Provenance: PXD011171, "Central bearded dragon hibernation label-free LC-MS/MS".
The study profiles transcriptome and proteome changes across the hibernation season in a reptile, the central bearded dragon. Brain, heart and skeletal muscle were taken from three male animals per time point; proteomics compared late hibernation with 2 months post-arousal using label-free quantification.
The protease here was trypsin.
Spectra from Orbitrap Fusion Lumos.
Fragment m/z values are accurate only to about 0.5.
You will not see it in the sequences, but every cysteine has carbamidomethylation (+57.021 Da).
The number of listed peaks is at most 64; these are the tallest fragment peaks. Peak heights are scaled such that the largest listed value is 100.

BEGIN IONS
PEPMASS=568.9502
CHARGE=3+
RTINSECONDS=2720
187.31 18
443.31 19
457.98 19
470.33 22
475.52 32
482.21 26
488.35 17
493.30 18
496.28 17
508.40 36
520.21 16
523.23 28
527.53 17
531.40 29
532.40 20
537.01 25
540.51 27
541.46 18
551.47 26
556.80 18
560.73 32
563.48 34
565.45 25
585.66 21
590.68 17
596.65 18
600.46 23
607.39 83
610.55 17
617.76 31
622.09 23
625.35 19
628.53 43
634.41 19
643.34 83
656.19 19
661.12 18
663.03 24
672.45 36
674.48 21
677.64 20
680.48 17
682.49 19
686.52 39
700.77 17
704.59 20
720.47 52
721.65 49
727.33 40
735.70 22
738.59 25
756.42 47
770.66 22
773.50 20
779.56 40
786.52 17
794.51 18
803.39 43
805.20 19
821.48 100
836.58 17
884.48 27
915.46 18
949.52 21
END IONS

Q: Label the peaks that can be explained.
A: {"821.48": "y7", "607.39": "y5", "643.34": "b6", "720.47": "y6", "756.42": "b7", "779.56": "y14++", "686.52": "y12++", "508.40": "y4", "475.52": "y8++", "617.76": "y11++", "884.48": "b8", "949.52": "y8", "625.35": "b6-H2O", "493.30": "b9++"}

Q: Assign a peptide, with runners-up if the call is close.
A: FDAHGDIKTIVCNSK (confidence 0.99)